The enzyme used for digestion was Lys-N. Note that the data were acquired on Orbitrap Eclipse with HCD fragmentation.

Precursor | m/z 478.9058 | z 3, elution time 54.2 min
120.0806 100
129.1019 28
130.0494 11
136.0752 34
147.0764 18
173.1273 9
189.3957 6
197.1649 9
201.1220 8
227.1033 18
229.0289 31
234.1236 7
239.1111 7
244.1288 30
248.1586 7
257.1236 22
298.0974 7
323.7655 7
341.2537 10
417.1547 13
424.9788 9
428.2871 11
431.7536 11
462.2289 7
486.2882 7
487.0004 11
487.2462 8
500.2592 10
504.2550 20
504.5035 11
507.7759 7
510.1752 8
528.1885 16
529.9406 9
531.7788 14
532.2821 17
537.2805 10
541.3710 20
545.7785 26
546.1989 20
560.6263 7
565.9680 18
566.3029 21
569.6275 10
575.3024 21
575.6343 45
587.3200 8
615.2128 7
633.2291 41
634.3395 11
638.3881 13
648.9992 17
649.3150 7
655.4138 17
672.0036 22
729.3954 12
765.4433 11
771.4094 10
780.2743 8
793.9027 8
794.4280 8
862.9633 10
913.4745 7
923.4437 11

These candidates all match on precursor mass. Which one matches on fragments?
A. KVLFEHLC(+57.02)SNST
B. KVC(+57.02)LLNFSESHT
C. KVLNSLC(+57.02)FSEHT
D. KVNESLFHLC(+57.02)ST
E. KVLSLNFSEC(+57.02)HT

Answer: E
Ion types: b and y; matched: 1 for A, 1 for B, 3 for C, 0 for D and 8 for E.

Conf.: 0.99
Peak annotations: 257.1236 y2, 417.1547 y3, 546.1989 y4, 633.2291 y5, 341.2537 b3, 428.2871 b4, 541.3710 b5, 655.4138 b6, 239.1111 y2-H2O, 528.1885 y4-H2O, 615.2128 y5-H2O, 638.3881 b6-NH3, 649.3150 b11-H2O^2, 120.0806 imm F